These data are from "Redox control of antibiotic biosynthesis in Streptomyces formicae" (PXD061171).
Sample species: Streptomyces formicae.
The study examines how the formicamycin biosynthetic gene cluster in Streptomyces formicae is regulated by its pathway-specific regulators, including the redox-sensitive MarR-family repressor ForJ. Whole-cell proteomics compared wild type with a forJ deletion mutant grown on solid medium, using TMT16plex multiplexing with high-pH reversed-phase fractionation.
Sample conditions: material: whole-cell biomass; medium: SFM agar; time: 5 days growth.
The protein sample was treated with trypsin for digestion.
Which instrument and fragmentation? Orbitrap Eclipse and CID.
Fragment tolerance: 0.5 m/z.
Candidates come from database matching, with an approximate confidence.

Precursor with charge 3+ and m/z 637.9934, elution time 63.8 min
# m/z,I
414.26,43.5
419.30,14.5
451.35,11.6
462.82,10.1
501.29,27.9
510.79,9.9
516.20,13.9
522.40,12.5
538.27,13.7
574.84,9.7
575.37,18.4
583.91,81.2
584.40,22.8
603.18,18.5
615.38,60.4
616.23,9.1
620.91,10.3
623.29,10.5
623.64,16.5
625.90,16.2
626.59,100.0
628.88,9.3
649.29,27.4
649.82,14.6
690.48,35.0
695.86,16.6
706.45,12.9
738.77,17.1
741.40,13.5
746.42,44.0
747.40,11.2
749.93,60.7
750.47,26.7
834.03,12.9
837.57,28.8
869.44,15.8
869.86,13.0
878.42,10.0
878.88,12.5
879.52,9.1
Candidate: (+304.21)-LNSAFSNQMNSPAAR
How sure: secure
Other candidates: none in contention
Modifications: a TMTpro tag on the N-terminus | Formula: C74[13C]7H131N23[15N]2O26S | Theoretical neutral mass: 1910.9593 Da | Precursor mass error: -0.5 ppm | Backbone bonds with an ion: 8 of 14 | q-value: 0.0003 | From protein: DUF676 domain-containing protein (KY5_3666, A0A291QB45) | Residues: 198-212 | Organism: Streptomyces formicae | Precursor neutral mass: 1910.958 Da | Order not fixed by the main ion series: L1-A4, S6-Q8, P12-A13
Marked peaks:
b8^2+: 583.91
b11^2+: 749.93
y6: 615.38
y7: 746.42
y4: 414.26
b4: 690.48
b5: 837.57
y5: 501.29
b9^2+: 649.29
b14^2+: 869.44
y10^2+: 538.27
b10^2+: 706.45
b13^2+: 834.03
y7 13C: 747.40
y6 13C: 616.23